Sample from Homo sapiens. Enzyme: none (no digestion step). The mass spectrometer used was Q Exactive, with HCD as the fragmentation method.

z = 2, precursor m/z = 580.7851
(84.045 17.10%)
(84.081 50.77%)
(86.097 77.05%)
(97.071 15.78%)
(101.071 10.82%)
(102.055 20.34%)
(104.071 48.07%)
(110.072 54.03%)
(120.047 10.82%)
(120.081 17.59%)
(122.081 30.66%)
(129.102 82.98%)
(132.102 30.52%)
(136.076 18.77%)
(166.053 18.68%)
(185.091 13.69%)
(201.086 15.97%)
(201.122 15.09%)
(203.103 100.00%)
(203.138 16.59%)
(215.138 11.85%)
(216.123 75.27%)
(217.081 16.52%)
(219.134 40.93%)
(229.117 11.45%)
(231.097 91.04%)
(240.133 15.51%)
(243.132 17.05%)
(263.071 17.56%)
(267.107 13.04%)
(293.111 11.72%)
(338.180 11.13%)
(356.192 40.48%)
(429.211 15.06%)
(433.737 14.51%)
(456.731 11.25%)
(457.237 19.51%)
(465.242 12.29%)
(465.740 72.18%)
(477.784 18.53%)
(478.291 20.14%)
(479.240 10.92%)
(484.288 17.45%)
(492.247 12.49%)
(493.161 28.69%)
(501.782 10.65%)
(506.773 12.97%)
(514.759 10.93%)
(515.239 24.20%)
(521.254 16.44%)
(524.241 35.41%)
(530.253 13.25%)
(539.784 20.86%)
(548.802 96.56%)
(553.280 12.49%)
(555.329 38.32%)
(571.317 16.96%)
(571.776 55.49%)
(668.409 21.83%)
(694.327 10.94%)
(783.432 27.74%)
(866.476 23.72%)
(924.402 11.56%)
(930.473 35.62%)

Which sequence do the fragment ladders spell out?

Precursor m/z 580.7851 at 2+ works out to 1159.556 Da neutral mass.

Take water plus a proton (19.018) as the start and read the y series from the C-terminus:
y1 132.102: +113.084 = L/I
y2 219.134: +87.032 = S
y3 356.192: +137.058 = H
y4 484.288: +128.096 = K
y5 555.329: +71.041 = A
y6 668.409: +113.080 = L/I
y7 783.432: +115.023 = D
y8 930.473: +147.041 = M(+15.99)
MH+ exceeds the last y ion by 230.09, corresponding to a gap, perhaps E + T, or M + V

b ions read from the N-terminal end; the starting point is a proton (1.007):
b2 231.097: +230.090 = a gap, perhaps E + T, or M + V
b4 493.161: +262.064 = a gap, perhaps D + M(+15.99), or M + M

Together the steps give <gap 230.090>M[Oxidation]DLAKHSL, with each open stretch written as its mass. Each L may be isoleucine.

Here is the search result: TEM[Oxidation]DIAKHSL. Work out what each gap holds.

230.090 Da is TE, whose residues add up to 230.090.
Peptide mass: 1159.554 Da (calculated).

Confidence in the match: 99%
Ion assignments:
* 84.045 = Imm-E-H2O
* 84.081 = Imm-K-NH3
* 86.097 = Imm-L/I
* 102.055 = Imm-E
* 110.072 = Imm-H
* 132.102 = y1
* 201.122 = y2-H2O
* 203.103 = a2
* 219.134 = y2
* 229.117 = int. DI
* 231.097 = b2
* 263.071 = int. M[Oxidation]D
* 338.180 = y3-H2O
* 356.192 = y3
* 433.737 = y8-CH4SO(2+)
* 456.731 = y8-H2O(2+)
* 465.740 = y8(2+)
* 484.288 = y4
* 493.161 = b4
* 515.239 = b9(2+)
* 521.254 = y9-H2O(2+)
* 555.329 = y5
* 571.776 = precursor-H2O(2+)
* 668.409 = y6
* 783.432 = y7
* 866.476 = y8-CH4SO
* 930.473 = y8